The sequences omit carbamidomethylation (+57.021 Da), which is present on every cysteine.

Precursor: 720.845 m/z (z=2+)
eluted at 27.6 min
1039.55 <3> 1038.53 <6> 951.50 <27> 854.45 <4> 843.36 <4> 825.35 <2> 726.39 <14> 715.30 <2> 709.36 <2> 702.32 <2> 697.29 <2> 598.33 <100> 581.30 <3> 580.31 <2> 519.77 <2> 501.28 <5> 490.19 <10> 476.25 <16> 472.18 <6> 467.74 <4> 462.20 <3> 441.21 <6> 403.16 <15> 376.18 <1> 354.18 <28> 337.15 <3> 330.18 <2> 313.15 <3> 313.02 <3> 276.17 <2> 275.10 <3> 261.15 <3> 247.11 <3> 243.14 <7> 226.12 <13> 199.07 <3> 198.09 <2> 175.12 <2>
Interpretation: [-17.0265]-QYQSPQQPPQTR 99%
Formula: C62H93N19O21; Calculated mass: 1439.6793 Da; Share of listed intensity explained: 91%; Cleavages seen: 9 of 11; Source protein: YTH domain-containing family protein 1 (YTHDF1, Q9BYJ9); Organism: Homo sapiens; Residues the ladder does not order: Q1-Y2, P9-Q10
Ion assignments:
ion	m/z
y1	175.12
internal-PQ	226.12
a2	247.11
b2	275.10
y2	276.17
internal-QSP	313.15
internal-PQQ	354.18
b3	403.16
internal-QSPQ	441.21
a4	462.20
y8-NH3²⁺	467.74
b4-H2O	472.18
y8²⁺	476.25
b4	490.19
y4	501.28
y9²⁺	519.77
y5-H2O	580.31
y5-NH3	581.30
y5	598.33
b6-H2O	697.29
y6-NH3	709.36
b6	715.30
y6	726.39
b7-H2O	825.35
b7	843.36
y7	854.45
y8	951.50
y9	1038.53

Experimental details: Material from Homo sapiens was analysed. Fragmentation technique: HCD.